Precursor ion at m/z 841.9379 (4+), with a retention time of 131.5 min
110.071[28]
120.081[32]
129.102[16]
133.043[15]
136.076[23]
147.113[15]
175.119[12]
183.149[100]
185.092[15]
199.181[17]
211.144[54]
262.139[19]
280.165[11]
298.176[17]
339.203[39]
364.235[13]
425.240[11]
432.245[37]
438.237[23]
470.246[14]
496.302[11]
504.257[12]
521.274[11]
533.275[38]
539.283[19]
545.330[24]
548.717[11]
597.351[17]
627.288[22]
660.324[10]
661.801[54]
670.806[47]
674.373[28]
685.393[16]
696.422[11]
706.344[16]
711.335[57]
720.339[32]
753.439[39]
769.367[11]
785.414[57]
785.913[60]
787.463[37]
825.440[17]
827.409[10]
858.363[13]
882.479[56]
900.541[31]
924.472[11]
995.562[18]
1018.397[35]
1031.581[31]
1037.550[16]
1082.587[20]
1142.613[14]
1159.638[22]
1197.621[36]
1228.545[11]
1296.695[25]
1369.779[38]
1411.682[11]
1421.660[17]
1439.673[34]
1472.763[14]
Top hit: LIHQSYHGAMDSVPLSGTTPLQMLLEIGLDK (99%)
Modifications: none; Formula: C149H242N38O46S2; Monoisotopic mass: 3363.7207 Da; Intensity explained: 57%; Cleavages seen: 15 of 30; Measured neutral mass: 3363.722 Da
Assigned peaks: H immonium 110.071, y1-H2O 129.102, Y immonium 136.076, y1 147.113, int(PL-CO) 183.149, a2 199.181, int(PL) 211.144, y2 262.139, int(PLS-H2O) 280.165, int(PLS) 298.176, int(PLQ) 339.203, b3 364.235, y4 432.245, int(PLQM) 470.246, b9++ 504.257, y5 545.330, b11++ 627.288, b12-H2O++ 661.801, b12++ 670.806, y6 674.373, y12++ 685.393, b13-H2O++ 711.335, b13++ 720.339, y7 787.463, y8 900.541, y9 1031.581, y10-NH3 1142.613, y10 1159.638, y12 1369.779, a13 1411.682, b13-H2O 1421.660, b13 1439.673

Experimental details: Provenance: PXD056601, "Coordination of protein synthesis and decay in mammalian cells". Sample organism: Mus musculus. Proteins were subjected to digestion with trypsin. For these measurements the instrument was Orbitrap Exploris 480 and fragmentation was done by HCD.